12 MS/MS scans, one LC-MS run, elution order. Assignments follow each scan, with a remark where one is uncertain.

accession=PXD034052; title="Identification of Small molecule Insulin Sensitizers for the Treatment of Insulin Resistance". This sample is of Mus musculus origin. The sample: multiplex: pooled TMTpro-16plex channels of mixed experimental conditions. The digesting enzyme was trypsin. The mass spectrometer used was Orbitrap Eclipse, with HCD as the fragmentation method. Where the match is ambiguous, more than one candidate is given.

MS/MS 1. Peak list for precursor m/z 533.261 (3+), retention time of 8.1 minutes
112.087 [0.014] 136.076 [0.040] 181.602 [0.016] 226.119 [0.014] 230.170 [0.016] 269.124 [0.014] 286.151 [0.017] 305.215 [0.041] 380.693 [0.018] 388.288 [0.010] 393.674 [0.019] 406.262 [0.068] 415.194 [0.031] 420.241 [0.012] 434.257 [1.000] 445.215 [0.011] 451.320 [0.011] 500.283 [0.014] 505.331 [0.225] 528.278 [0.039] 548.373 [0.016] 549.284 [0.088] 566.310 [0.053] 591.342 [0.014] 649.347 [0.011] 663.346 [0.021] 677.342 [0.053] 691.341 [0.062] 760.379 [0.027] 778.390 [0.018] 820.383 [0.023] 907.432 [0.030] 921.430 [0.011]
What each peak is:
ion	m/z
R-NH3 immonium	112.087
Y immonium	136.076
y2-NH3	269.124
y2	286.151
cleaved tag	305.215
a1	406.262
y3	415.194
b1	434.257
y4	528.278
b2	549.284
a3	649.347
b3	677.342
y5	691.341
b4-H2O	760.379
b4	778.390
y6	820.383
b5	907.432
y7	921.430
Top candidate: (tmtpro)-EDQTEYLEE(-h2o)R
Assignment confidence: fairly confident, 85%
Intensity explained: 77%
Bond coverage: 8 of 9
Neutral mass: 1596.761 Da
Residues whose order the peaks leave open: E9-R10

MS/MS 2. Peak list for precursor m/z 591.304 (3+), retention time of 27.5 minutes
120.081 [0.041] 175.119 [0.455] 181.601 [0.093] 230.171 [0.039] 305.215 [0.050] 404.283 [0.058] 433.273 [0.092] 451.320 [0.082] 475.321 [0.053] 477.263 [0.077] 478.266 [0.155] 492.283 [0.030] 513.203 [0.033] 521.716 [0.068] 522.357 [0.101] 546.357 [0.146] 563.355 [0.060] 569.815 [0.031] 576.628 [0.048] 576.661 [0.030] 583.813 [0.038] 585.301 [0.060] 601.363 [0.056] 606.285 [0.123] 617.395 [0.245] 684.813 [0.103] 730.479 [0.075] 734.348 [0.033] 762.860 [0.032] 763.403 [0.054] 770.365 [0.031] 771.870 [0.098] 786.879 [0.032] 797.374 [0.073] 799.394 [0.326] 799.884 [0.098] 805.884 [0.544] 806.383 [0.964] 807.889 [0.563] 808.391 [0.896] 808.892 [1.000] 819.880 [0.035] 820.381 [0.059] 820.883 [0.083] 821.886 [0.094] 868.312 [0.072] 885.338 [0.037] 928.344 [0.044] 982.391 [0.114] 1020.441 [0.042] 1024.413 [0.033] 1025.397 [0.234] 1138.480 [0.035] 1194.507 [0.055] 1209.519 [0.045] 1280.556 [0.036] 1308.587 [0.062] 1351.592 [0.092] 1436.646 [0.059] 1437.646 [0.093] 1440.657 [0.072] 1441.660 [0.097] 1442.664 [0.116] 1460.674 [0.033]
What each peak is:
ion	m/z
y1	175.119
cleaved tag	305.215
b1	404.283
b2	475.321
y9-NH3 2+	513.203
y9 2+	521.716
b3	546.357
p-H2O 3+	585.301
y5	606.285
b4	617.395
y13 2+	684.813
b5	730.479
y8-NH3	928.344
y9-H2O	1024.413
y9-NH3	1025.397
y10-NH3	1138.480
y11-NH3	1209.519
y12-NH3	1280.556
y13-NH3	1351.592
Top candidate: (tmtpro)-VAAALPGMESTQDR with a sodium ion in place of a proton (+21.982 Da) (unlocalised)
Assignment confidence: fairly confident, 90%
Neutral mass: 1770.890 Da

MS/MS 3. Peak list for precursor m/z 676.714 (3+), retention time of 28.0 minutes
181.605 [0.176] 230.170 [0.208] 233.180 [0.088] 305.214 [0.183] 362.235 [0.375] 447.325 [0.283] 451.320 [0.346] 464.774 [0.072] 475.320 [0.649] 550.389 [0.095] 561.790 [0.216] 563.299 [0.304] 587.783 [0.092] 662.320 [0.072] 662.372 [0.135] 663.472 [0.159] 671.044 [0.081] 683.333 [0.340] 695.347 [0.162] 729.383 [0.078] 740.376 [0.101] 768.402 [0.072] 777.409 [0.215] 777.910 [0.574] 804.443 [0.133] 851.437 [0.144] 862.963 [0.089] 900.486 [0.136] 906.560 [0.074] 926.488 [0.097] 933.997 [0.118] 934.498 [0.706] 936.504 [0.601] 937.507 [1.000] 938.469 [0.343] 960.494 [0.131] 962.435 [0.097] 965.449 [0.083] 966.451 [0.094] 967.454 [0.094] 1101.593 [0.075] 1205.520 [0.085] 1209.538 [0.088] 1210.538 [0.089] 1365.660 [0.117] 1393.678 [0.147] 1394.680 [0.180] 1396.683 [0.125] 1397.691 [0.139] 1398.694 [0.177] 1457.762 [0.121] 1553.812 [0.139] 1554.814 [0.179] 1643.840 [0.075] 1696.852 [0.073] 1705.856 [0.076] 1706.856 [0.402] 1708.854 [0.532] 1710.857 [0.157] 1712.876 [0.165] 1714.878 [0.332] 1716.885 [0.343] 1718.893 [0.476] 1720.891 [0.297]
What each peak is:
ion	m/z
cleaved tag	305.214
b1	362.235
a2	447.325
y1	451.320
b2	475.320
y2	550.389
y3	663.472
p-NH3 3+	671.044
y11-H2O 2+	768.402
y11 2+	777.409
y5	906.560
b10	1365.660
y11	1553.812
y11 isotope	1554.814
Top candidate: (tmtpro)-GLPPNTTDQDLVK(tmtpro), carrying a sodium ion in place of a proton (+21.982 Da) at an undetermined site
Assignment confidence: fairly confident, 90%
Neutral mass: 2027.120 Da

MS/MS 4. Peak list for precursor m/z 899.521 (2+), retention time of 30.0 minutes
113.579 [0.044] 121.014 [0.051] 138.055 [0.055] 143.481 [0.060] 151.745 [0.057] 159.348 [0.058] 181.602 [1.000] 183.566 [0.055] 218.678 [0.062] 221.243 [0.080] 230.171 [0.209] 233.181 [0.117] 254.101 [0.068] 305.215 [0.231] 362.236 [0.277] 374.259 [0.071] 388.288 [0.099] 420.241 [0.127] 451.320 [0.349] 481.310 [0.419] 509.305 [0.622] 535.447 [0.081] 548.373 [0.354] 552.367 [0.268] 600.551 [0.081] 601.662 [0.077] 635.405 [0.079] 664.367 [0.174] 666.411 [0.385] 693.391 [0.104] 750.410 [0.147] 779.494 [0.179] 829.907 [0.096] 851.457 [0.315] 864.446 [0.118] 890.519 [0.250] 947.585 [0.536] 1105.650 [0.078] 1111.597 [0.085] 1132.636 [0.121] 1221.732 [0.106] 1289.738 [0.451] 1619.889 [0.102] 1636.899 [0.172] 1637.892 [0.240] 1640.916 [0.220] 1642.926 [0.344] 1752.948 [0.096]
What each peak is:
ion	m/z
cleaved tag	305.215
b1	362.236
y1	451.320
a2	481.310
b2	509.305
y2	552.367
y3	666.411
b4	693.391
b5	750.410
y4	779.494
b6	851.457
p-H2O 2+	890.519
y6	947.585
y8	1105.650
b9	1132.636
y10	1289.738
Top candidate: (tmtpro)-GFPSGTPALNTK(tmtpro)
Assignment confidence: confident, 99%
Intensity explained: 50%
Bond coverage: 9 of 11
Neutral mass: 1797.027 Da
Peptide ends: one end was not made by the enzyme
Residues whose order the peaks leave open: P3-S4, P7-A8

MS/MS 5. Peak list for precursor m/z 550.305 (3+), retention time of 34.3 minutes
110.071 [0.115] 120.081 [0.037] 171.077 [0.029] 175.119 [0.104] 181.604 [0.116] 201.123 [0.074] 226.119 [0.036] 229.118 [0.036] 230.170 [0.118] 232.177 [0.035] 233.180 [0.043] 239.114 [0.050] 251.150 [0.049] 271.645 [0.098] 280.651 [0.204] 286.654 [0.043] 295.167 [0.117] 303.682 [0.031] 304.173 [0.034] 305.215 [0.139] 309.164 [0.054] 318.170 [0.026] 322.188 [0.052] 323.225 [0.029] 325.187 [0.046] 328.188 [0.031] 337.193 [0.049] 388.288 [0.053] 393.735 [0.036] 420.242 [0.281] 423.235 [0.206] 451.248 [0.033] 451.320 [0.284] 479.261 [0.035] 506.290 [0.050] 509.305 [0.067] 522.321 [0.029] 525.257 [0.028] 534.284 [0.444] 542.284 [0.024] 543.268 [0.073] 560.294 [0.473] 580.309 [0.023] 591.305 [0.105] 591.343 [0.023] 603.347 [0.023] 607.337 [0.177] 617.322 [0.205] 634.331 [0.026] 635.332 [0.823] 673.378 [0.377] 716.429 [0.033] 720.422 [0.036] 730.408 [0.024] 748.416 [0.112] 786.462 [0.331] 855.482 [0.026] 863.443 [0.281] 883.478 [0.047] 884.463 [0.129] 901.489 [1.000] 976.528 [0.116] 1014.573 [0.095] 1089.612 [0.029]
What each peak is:
ion	m/z
H immonium	110.071
F immonium	120.081
y1	175.119
int(IN(deam)-CO)	201.123
int(IN(deam))	229.118
int(HT)	239.114
int(IH)	251.150
y4-H2O 2+	271.645
y4 2+	280.651
cleaved tag	305.215
y2	322.188
y5-H2O 2+	328.188
y5 2+	337.193
y6 2+	393.735
b1	420.242
y3	423.235
y7 2+	451.248
int(N(deam)LIH)	479.261
a2	506.290
b2	534.284
y4-H2O	542.284
y4-NH3	543.268
y4	560.294
a3	607.337
b3-H2O	617.322
b3	635.332
y5	673.378
a4	720.422
b4-H2O	730.408
b4	748.416
y6	786.462
b5	863.443
y7-H2O	883.478
y7-NH3	884.463
y7	901.489
b6	976.528
y8	1014.573
b7	1089.612
Top candidate: (tmtpro)-DNTIN(deam)LIHTFR
Assignment confidence: confident, 99%
Intensity explained: 81%
Bond coverage: 10 of 10
Neutral mass: 1647.893 Da
Residues whose order the peaks leave open: none

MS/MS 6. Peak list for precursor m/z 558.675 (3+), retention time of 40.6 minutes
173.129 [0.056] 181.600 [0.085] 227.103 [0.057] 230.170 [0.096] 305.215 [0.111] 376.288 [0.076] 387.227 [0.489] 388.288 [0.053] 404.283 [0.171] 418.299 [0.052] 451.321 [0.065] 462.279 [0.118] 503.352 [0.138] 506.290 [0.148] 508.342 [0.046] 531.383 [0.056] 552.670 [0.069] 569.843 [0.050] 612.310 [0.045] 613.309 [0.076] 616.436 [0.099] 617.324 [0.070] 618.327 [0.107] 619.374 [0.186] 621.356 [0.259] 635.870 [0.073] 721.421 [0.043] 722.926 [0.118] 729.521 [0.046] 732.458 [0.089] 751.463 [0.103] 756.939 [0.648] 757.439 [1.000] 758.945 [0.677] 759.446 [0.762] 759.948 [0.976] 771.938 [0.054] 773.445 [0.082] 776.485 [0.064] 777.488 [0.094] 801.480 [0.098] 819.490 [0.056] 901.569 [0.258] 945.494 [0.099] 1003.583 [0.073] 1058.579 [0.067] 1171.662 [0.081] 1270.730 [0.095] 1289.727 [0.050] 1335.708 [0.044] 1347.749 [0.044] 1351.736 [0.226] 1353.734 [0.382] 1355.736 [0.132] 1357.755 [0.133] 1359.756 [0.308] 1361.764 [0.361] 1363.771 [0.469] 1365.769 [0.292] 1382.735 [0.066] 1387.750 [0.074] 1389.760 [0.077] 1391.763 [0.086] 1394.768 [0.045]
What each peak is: no assignments
Top candidate: not identified
Neutral mass: 1673.003 Da

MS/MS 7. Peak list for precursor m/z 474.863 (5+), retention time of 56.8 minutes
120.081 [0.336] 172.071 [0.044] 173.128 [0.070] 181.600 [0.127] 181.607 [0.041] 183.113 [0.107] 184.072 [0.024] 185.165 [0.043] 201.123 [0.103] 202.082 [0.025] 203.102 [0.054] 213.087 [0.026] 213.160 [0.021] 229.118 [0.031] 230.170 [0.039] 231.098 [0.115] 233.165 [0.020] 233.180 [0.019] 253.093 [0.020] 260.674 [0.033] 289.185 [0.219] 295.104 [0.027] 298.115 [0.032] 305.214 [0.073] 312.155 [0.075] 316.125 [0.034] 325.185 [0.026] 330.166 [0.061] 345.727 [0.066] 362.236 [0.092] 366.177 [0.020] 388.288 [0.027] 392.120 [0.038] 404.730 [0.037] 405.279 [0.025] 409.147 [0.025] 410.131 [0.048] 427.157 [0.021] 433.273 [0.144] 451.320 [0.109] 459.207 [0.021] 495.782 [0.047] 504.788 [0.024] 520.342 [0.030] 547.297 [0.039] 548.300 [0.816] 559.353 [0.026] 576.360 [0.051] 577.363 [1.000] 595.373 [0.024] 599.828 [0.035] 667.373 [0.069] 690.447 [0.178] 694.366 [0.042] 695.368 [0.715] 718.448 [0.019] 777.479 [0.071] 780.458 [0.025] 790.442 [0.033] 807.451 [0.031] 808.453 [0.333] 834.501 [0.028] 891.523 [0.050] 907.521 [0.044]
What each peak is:
ion	m/z
F immonium	120.081
int(NG)	172.071
int(VT-CO)	173.128
int(VT-H2O)	183.113
int(GGS-H2O)	184.072
int(LV-CO)	185.165
int(VT)	201.123
int(GGS)	202.082
int(TE-CO)	203.102
int(TE-H2O)	213.087
int(LV)	213.160
int(EV)	229.118
int(TE)	231.098
y2 2+	260.674
y3 2+	289.185
cleaved tag	305.214
int(VTE-H2O)	312.155
int(NGGS)	316.125
int(VTE)	330.166
y4 2+	345.727
b1	362.236
a2	405.279
b2	433.273
y1	451.320
int(TEVE)	459.207
y2	520.342
b3	548.300
y3-H2O	559.353
y3	577.363
a4	667.373
y4	690.447
b4	695.368
y5	777.479
a5	780.458
b5-H2O	790.442
b5	808.453
y6	834.501
y7	891.523
b6	907.521
Top candidate: (tmtpro)-GADFLVTEVENGGSLGS(-h2o)K(tmtpro)
Assignment confidence: fairly confident, 90%
Intensity explained: 86%
Bond coverage: 13 of 17
Neutral mass: 2369.279 Da
Residues whose order the peaks leave open: T7-N11

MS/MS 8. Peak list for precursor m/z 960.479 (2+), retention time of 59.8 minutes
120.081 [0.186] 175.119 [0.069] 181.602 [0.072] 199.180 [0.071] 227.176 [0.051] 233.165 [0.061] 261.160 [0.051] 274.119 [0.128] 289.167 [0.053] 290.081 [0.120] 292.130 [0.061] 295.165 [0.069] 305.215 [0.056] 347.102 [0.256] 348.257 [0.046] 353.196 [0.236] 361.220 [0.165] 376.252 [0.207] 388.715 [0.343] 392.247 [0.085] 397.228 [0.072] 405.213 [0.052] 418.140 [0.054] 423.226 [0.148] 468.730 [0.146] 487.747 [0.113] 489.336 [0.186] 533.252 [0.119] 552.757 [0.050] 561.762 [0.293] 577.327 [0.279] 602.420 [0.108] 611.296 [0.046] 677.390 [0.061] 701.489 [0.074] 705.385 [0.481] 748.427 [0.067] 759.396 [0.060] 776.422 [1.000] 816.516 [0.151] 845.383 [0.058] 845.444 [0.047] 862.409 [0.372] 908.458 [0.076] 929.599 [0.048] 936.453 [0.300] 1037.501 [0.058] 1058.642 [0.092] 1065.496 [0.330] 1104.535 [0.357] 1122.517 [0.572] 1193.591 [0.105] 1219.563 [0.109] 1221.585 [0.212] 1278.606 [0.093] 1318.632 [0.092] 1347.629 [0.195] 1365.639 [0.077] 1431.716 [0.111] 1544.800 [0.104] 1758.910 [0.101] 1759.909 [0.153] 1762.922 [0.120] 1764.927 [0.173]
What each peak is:
ion	m/z
F immonium	120.081
int(GSF-H2O)	274.119
int(GSF)	292.130
y2	295.165
cleaved tag	305.215
int(C(cam)EG)	347.102
b1	392.247
int(GSFL)	405.213
int(AC(cam)EG)	418.140
b3	577.327
a4	677.390
b4	705.385
a5	748.427
b5-NH3	759.396
b5	776.422
a6	908.458
b6	936.453
a7	1037.501
b7	1065.496
b8	1122.517
a9	1193.591
b9	1221.585
b10	1278.606
b11-H2O	1347.629
b11	1365.639
Top candidate: (tmtpro)-SGQQAC(cam)EGVGSFLLY
Assignment confidence: confident, 99%
Intensity explained: 50%
Bond coverage: 11 of 14
Neutral mass: 1918.943 Da
Peptide ends: one end was not made by the enzyme
Residues whose order the peaks leave open: G2-Q3, F12-L13, L14-Y15

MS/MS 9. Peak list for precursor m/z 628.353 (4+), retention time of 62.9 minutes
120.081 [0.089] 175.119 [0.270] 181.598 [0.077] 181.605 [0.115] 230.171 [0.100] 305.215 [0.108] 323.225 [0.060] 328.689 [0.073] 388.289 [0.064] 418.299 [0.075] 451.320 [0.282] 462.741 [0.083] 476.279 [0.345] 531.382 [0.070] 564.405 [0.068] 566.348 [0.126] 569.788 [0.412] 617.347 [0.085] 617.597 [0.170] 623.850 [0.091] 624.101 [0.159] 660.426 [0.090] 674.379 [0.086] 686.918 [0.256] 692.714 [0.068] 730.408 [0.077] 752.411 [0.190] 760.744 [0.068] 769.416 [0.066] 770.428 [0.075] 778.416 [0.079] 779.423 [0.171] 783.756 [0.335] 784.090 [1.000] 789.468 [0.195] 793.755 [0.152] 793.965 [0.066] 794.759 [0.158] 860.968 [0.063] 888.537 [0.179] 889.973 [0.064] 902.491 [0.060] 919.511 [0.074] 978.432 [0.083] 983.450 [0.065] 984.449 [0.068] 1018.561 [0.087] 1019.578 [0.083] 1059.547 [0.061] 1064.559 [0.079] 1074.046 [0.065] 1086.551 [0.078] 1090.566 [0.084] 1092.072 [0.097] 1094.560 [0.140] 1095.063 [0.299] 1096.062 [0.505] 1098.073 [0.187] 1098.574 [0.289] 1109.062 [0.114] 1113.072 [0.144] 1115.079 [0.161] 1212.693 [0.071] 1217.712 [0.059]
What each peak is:
ion	m/z
F immonium	120.081
y1	175.119
cleaved tag	305.215
b2	476.279
p-H2O 4+	623.850
p-NH3 4+	624.101
b4	674.379
y9 2+	686.918
y12-NH3 2+	860.968
b6	902.491
Top candidate: (tmtpro)-GNPTVEVDLYTAK(tmtpro)GLFR with a sodium ion in place of a proton (+21.982 Da); the site is not settled
Assignment confidence: tentative, 40%
Neutral mass: 2509.383 Da

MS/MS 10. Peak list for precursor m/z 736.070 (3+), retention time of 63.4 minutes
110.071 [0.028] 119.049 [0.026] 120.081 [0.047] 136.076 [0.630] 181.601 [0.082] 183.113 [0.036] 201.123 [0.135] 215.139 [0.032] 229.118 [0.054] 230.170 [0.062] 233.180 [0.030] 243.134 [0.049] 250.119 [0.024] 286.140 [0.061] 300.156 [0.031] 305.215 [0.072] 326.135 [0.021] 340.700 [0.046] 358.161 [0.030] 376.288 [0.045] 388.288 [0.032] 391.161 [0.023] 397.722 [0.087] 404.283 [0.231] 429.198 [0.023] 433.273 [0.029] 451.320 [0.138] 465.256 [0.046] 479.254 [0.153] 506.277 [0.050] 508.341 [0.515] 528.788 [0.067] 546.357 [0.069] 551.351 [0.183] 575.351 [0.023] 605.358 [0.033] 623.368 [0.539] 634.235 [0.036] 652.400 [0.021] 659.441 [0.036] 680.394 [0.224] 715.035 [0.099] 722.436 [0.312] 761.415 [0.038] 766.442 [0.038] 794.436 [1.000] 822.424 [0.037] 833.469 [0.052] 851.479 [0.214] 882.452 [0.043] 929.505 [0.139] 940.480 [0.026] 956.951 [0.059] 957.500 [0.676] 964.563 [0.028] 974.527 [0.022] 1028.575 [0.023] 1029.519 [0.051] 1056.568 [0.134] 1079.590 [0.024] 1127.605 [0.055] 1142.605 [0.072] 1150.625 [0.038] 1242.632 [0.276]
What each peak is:
ion	m/z
F immonium	120.081
Y immonium	136.076
int(DI-CO)	201.123
int(IE-CO)	215.139
int(DI)	229.118
int(IE)	243.134
int(VAD)	286.140
int(ADI)	300.156
cleaved tag	305.215
int(DIE)	358.161
a1	376.288
int(FEN)	391.161
b1	404.283
int(ADIE)	429.198
y1	451.320
y2	508.341
b2	551.351
y3-H2O	605.358
y3	623.368
a3	652.400
b3	680.394
y4	722.436
a4	766.442
b4	794.436
y5-H2O	833.469
y5	851.479
a5	929.505
b5-NH3	940.480
b5	957.500
y6	964.563
a6	1028.575
b6	1056.568
y7	1079.590
b7	1127.605
y8	1150.625
b8	1242.632
Top candidate: (tmtpro)-VFENYVADIEVDGK(tmtpro)
Assignment confidence: confident, 99%
Intensity explained: 81%
Bond coverage: 13 of 13
Neutral mass: 2205.188 Da
Peptide ends: one end was not made by the enzyme
Residues whose order the peaks leave open: none

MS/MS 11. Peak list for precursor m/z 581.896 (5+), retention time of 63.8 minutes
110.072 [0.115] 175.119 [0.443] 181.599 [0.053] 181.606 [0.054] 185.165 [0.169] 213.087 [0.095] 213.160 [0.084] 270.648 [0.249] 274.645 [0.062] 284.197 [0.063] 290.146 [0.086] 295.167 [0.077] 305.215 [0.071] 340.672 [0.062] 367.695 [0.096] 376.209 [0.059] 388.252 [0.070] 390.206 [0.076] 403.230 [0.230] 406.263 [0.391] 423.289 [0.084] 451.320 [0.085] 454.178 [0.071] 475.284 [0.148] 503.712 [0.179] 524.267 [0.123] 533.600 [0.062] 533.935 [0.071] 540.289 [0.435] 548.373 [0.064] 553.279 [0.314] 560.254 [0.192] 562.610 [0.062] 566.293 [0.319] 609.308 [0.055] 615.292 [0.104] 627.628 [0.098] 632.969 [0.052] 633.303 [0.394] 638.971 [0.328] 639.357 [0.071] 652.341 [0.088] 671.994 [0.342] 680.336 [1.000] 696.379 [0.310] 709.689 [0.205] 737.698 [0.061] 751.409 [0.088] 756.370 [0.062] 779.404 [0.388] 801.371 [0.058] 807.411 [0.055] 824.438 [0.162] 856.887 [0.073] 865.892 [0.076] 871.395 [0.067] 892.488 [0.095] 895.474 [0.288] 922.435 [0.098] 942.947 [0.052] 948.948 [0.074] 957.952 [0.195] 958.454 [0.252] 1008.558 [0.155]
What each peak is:
ion	m/z
H immonium	110.072
y1	175.119
int(VL-CO)	185.165
int(VL)	213.160
y4 2+	270.648
int(LVA)	284.197
y2	290.146
cleaved tag	305.215
y3	403.230
b1	406.263
y4	540.289
b2	566.293
y16 3+	615.292
y17 3+	638.971
y5	639.357
a3	652.341
y18 3+	671.994
b3	680.336
y6	696.379
y19 3+	709.689
a4	751.409
b4	779.404
y14 2+	801.371
y7-NH3	807.411
y7	824.438
y15-H2O 2+	856.887
y15 2+	865.892
b5	892.488
y8	895.474
y16 2+	922.435
y17-H2O 2+	948.948
y17 2+	957.952
y17 2+ isotope	958.454
y9	1008.558
Top candidate: (tmtpro)-TC(cam)NVLVALEQQSPDIAQGVHLDR, carrying a calcium ion in place of two protons (+37.947 Da) at an undetermined site
Assignment confidence: fairly confident, 90%
Neutral mass: 2904.444 Da

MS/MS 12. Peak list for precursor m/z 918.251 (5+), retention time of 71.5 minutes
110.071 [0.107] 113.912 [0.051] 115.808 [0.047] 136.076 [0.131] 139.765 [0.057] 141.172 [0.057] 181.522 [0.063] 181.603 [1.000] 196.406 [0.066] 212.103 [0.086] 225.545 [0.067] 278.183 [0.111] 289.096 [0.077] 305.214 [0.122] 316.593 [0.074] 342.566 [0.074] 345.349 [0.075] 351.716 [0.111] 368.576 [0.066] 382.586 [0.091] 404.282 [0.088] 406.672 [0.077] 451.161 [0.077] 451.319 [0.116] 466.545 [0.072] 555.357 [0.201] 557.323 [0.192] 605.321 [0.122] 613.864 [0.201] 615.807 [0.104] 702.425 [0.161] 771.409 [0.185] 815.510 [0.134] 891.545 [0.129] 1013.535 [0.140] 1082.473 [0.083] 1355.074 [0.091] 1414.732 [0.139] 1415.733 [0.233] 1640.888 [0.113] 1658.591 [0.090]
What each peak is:
ion	m/z
H immonium	110.071
Y immonium	136.076
b2 2+	278.183
int(C(cam)GA)	289.096
cleaved tag	305.214
b3 2+	351.716
b2	555.357
b7 2+	557.323
b8 2+	613.864
b3	702.425
y7	771.409
b4	815.510
y9	1013.535
y13	1414.732
y13 isotope	1415.733
y15	1640.888
Top candidate: (tmtpro)-IHFISPNIYC(cam)C(cam)GAGTAADTDM(ox)TTQLISSNLELHSLTTGR with an M+1 precursor
Assignment confidence: doubtful, 25%
Alternatives: (tmtpro)-IHFISPNIYC(cam)C(cam)GAGTAADTDM(ox)TTQ(deam)LISSNLELHSLTTGR (doubtful, 25%); (tmtpro)-IHFISPNIYC(cam)C(cam)GAGTAADTDM(ox)TTQLISSN(deam)LELHSLTTGR (doubtful, 5%)
Either deamidation, or the instrument picked a heavier isotope.
Neutral mass: 4586.219 Da (M+1 peak)